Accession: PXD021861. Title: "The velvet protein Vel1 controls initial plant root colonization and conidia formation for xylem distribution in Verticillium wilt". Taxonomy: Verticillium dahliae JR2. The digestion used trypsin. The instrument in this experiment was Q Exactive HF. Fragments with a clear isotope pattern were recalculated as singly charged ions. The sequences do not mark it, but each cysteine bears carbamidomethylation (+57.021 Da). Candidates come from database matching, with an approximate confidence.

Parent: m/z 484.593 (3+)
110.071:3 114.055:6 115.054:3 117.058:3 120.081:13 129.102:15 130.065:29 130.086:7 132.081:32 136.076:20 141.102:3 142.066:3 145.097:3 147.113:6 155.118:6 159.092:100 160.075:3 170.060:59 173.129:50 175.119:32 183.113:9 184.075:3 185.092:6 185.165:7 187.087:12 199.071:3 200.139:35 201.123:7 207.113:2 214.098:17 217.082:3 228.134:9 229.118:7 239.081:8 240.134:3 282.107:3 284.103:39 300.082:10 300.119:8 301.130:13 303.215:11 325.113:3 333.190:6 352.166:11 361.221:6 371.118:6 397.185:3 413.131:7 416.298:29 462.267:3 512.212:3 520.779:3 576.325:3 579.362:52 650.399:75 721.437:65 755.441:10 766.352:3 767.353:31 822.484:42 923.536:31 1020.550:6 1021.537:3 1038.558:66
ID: WNIDTTAAYLKR
Posterior probability: 0.99
Formula: C66H102N18O19 | Monoisotopic mass: 1450.7569 Da | Protein: Fructose-bisphosphate aldolase (BJF96_g46, A0A2J8D910) | Location: 155-166 | Order not shown by the fragments: W1-N2
Fragment matches:
ion	m/z
y_1	175.119
y_2	303.215
y_3	416.298
y_4	579.362
y_5	650.399
y_6	721.437
y_6++	361.221
y_7	822.484
y_8	923.536
y_8++	462.267
y_9	1038.558
y_10++	576.325
b_2	301.130
y_3-NH3++	200.139
y_9-H2O	1020.550
y_9-NH3	1021.537
b_2-NH3	284.103
b_3-NH3	397.185
b_4-NH3	512.212
internal DT-H2O	199.071
internal ID-CO	201.123
internal DT	217.082
internal NI	228.134
internal ID	229.118
imm Y	136.076
imm W	159.092